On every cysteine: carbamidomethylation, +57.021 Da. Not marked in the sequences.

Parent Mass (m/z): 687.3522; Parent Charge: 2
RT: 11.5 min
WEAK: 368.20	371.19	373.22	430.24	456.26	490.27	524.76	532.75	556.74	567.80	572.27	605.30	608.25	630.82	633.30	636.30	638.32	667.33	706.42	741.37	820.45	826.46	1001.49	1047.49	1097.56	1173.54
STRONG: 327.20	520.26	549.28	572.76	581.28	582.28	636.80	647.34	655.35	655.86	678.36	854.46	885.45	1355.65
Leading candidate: LVNYNHIM[Oxidation]PTR (0.99)
Elemental formula: C60H96N18O17S | Precursor error: -1.7 ppm | Intensity explained: 42% | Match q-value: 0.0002 | Neutral mass: 1372.690 Da
Fragment assignments: 520.26 y4, 678.36 parent-H2O++, 572.76 y9-NH3++, 549.28 y9-CH4SO++, 581.28 y9++, 327.20 b3, 854.46 b7, 826.46 a7, 1097.56 y9-CH4SO, 630.82 y10++, 572.27 y9-H2O++, 456.26 y4-CH4SO, 741.37 b6, 371.19 b6++, 820.45 y7-CH4SO, 373.22 y3, 1047.49 y8, 1001.49 b8, 490.27 b4

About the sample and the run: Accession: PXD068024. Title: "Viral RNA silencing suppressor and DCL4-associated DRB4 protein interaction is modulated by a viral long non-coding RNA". Origin (species): Nicotiana benthamiana. Digestion was done with trypsin.